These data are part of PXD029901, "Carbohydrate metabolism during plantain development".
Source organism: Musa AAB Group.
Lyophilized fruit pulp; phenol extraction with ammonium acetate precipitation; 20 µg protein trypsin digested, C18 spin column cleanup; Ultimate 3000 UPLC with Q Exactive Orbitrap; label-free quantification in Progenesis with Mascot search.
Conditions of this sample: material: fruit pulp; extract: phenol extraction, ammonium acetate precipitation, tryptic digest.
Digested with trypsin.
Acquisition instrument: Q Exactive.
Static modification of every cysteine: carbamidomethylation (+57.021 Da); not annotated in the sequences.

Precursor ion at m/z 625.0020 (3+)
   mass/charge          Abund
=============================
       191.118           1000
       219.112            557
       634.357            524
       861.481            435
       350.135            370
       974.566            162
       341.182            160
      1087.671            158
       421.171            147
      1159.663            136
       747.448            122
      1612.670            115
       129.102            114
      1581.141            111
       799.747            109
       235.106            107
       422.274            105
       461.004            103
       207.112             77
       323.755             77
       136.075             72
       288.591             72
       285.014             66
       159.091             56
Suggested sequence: FAFSDFALLNLPDKFK, high
Formula: C92H133N19O23
Calculated mass: 1871.9822 Da
Matched intensity: 81%
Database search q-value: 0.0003
Measured neutral mass: 1871.984 Da
Fragment annotation:
m/z 422.274: y3 +KFK
m/z 634.357: y5 +PD
m/z 747.448: y6 +L
m/z 861.481: y7 +N
m/z 974.566: y8 +L
m/z 1087.671: y9 +L
m/z 219.112: b2 +FA
m/z 129.102: y1-H2O
m/z 191.118: a2
m/z 207.112: internal-FS-CO
m/z 235.106: internal-FS
m/z 341.182: internal-PDK
m/z 350.135: internal-FSD
m/z 421.171: internal-AFSD